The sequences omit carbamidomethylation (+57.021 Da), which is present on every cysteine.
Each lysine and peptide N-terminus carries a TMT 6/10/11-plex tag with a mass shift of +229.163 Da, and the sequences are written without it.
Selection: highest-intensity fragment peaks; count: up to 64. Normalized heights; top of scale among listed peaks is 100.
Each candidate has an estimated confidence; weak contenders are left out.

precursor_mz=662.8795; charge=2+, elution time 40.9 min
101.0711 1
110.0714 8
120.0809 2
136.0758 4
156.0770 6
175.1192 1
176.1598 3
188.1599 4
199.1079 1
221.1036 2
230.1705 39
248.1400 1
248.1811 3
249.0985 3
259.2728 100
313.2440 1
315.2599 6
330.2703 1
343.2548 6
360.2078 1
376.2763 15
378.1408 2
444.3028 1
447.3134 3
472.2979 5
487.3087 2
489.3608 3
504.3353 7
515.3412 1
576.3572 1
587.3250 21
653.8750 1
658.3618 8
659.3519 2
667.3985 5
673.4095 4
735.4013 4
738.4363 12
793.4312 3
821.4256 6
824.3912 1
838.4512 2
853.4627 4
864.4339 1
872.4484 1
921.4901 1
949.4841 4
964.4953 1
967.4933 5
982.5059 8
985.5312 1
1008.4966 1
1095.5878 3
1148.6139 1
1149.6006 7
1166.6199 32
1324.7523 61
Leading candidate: IEDAYQK (confident)
Chemical formula: C54[13C]8H99N11[15N]2O18 | Calculated monoisotopic mass: 1323.7440 Da | Precursor mass error: +0.3 ppm | Explained intensity: 51% | Protein match: 2-oxoglutarate dehydrogenase E1 component (odhA, P23129) | Position in protein: 518-524 | Neutral mass: 1323.744 Da | Order not fixed by the main ion series: none
Explained peaks: 376.2763 (y1+); 504.3353 (y2+); 667.3985 (y3+); 738.4363 (y4+); 853.4627 (y5+); 982.5059 (y6+); 343.2548 (b1+); 472.2979 (b2+); 587.3250 (b3+); 658.3618 (b4+); 821.4256 (b5+); 949.4841 (b6+); 487.3087 (y2-NH3+); 964.4953 (y6-H2O+); 315.2599 (a1+); 444.3028 (a2+); 793.4312 (a5+); 921.4901 (a6+); 653.8750 (parent-H2O++); 1324.7523 (parent+); 101.0711 (immonium Q); 136.0758 (immonium Y); 230.1705 (whole tag)

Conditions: The material is from Bacillus subtilis PY79. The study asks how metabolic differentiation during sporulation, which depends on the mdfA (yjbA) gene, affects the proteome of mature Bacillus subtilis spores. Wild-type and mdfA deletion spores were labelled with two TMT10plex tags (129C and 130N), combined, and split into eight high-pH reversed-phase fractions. Sample details: strain: PY79; material: mature spores; extract: high pH reversed-phase peptide fraction; fraction: 2. The digesting enzyme was trypsin. Data acquired on Orbitrap Fusion.